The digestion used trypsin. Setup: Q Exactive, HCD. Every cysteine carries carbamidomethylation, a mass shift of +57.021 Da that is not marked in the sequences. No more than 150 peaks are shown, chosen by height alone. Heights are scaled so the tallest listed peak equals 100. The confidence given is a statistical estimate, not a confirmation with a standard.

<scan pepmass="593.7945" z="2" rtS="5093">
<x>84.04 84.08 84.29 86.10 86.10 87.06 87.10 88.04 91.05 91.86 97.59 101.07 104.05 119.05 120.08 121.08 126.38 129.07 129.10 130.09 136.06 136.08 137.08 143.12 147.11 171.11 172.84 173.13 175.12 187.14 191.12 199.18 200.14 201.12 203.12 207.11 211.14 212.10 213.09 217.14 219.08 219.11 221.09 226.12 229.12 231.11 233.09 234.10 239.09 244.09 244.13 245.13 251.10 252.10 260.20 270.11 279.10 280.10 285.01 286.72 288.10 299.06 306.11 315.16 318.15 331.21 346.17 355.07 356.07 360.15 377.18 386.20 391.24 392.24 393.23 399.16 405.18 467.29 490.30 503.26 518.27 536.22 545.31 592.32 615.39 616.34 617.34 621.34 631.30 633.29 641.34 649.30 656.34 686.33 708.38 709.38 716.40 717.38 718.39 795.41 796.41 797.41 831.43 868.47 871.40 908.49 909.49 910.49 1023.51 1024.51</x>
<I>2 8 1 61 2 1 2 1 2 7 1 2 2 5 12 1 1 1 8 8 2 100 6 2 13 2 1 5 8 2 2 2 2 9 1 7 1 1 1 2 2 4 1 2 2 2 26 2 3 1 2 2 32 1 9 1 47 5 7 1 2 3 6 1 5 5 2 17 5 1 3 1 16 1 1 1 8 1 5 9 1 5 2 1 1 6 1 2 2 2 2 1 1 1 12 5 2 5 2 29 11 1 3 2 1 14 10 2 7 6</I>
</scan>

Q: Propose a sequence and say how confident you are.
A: {"YDLSSMVMLK": "very high, 99%"}

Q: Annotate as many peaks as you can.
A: 147.11 [y1], 260.20 [y2], 391.24 [y3], 490.30 [y4], 621.34 [y5], 708.38 [y6], 795.41 [y7], 908.49 [y8], 1023.51 [y9], 279.10 [b2], 129.10 [y1-18], 130.09 [y1-17], 346.17 [y6-17^2], 503.26 [y9-18^2], 251.10 [a2], 173.13 [internal LS-28], 201.12 [internal LS], 203.12 [internal MV-28], 217.14 [internal ML-28], 219.08 [internal SM], 229.12 [internal DL], 231.11 [internal MV], 245.13 [internal ML], 288.10 [internal SSM-18], 306.11 [internal SSM], 318.15 [internal SMV], 405.18 [internal SSMV], 84.08 [Imm-K-17], 86.10 [Imm-L/I], 88.04 [Imm-D], 104.05 [Imm-M], 136.08 [Imm-Y], 87.10 [Imm-L/I 13C], 137.08 [Imm-Y 13C], 252.10 [a2 13C], 280.10 [b2 13C], 392.24 [y3 13C], 709.38 [y6 13C], 796.41 [y7 13C], 797.41 [y7 13C2], 909.49 [y8 13C], 1024.51 [y9 13C]